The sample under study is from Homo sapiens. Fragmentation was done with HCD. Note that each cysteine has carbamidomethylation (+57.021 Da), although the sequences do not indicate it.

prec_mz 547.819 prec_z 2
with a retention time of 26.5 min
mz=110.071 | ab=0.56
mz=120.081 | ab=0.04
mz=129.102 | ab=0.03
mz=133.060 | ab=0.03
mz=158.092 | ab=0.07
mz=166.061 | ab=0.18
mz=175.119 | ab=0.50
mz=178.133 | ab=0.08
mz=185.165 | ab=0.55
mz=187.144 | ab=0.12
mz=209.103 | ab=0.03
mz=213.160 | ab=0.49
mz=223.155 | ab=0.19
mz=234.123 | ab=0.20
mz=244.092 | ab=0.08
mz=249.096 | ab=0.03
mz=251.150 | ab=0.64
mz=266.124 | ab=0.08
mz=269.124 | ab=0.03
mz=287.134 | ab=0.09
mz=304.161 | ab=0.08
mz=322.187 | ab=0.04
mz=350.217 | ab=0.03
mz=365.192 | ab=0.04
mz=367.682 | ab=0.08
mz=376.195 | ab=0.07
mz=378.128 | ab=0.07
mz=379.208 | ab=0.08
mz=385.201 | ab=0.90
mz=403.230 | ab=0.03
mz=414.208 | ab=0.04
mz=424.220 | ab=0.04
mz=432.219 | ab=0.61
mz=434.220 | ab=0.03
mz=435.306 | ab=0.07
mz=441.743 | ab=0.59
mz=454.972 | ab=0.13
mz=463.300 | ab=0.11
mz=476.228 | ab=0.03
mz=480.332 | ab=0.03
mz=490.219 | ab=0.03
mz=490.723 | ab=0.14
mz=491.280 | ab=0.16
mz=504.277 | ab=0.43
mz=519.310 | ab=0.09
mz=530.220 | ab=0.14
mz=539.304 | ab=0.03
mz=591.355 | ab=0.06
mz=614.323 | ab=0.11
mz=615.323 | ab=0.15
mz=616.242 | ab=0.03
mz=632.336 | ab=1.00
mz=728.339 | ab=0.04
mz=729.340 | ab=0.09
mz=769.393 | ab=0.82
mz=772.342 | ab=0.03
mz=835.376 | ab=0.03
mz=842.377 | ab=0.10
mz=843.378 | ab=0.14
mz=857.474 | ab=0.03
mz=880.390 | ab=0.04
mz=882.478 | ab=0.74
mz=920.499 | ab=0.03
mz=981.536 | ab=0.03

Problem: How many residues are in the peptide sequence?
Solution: It has 9 residues.

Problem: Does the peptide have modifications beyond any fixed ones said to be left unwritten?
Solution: No modifications to list.

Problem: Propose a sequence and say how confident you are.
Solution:
- LVLHQTVER	confident, 99%

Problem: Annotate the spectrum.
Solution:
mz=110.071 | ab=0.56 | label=immonium H
mz=120.081 | ab=0.04 | label=?
mz=129.102 | ab=0.03 | label=?
mz=133.060 | ab=0.03 | label=?
mz=158.092 | ab=0.07 | label=y1-NH3
mz=166.061 | ab=0.18 | label=?
mz=175.119 | ab=0.50 | label=y1
mz=178.133 | ab=0.08 | label=?
mz=185.165 | ab=0.55 | label=a2
mz=187.144 | ab=0.12 | label=?
mz=209.103 | ab=0.03 | label=?
mz=213.160 | ab=0.49 | label=b2
mz=223.155 | ab=0.19 | label=LH-CO internal
mz=234.123 | ab=0.20 | label=?
mz=244.092 | ab=0.08 | label=?
mz=249.096 | ab=0.03 | label=?
mz=251.150 | ab=0.64 | label=LH internal
mz=266.124 | ab=0.08 | label=HQ internal
mz=269.124 | ab=0.03 | label=?
mz=287.134 | ab=0.09 | label=y2-NH3
mz=304.161 | ab=0.08 | label=y2
mz=322.187 | ab=0.04 | label=?
mz=350.217 | ab=0.03 | label=VLH internal
mz=365.192 | ab=0.04 | label=?
mz=367.682 | ab=0.08 | label=?
mz=376.195 | ab=0.07 | label=y6-H2O 2+
mz=378.128 | ab=0.07 | label=?
mz=379.208 | ab=0.08 | label=LHQ internal
mz=385.201 | ab=0.90 | label=y6 2+
mz=403.230 | ab=0.03 | label=y3
mz=414.208 | ab=0.04 | label=?
mz=424.220 | ab=0.04 | label=?
mz=432.219 | ab=0.61 | label=?
mz=434.220 | ab=0.03 | label=?
mz=435.306 | ab=0.07 | label=a4
mz=441.743 | ab=0.59 | label=y7 2+
mz=454.972 | ab=0.13 | label=?
mz=463.300 | ab=0.11 | label=b4
mz=476.228 | ab=0.03 | label=?
mz=480.332 | ab=0.03 | label=?
mz=490.219 | ab=0.03 | label=?
mz=490.723 | ab=0.14 | label=?
mz=491.280 | ab=0.16 | label=y8 2+
mz=504.277 | ab=0.43 | label=y4
mz=519.310 | ab=0.09 | label=?
mz=530.220 | ab=0.14 | label=?
mz=539.304 | ab=0.03 | label=p-NH3 2+
mz=591.355 | ab=0.06 | label=b5
mz=614.323 | ab=0.11 | label=y5-H2O
mz=615.323 | ab=0.15 | label=?
mz=616.242 | ab=0.03 | label=?
mz=632.336 | ab=1.00 | label=y5
mz=728.339 | ab=0.04 | label=?
mz=729.340 | ab=0.09 | label=?
mz=769.393 | ab=0.82 | label=y6
mz=772.342 | ab=0.03 | label=?
mz=835.376 | ab=0.03 | label=?
mz=842.377 | ab=0.10 | label=?
mz=843.378 | ab=0.14 | label=?
mz=857.474 | ab=0.03 | label=?
mz=880.390 | ab=0.04 | label=?
mz=882.478 | ab=0.74 | label=y7
mz=920.499 | ab=0.03 | label=?
mz=981.536 | ab=0.03 | label=?

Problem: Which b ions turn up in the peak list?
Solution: b2, b4 and b5.

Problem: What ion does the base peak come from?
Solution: It is y5 at m/z 632.336: the last 5 residues (QTVER), charge 1+.

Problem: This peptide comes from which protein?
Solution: U6 snRNA-associated Sm-like protein LSm1 (LSM1, O15116), residues 41 to 49.

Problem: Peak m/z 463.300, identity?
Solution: The peak at m/z 463.300 belongs to b4, i.e. the first 4 residues (LVLH), charge 1+.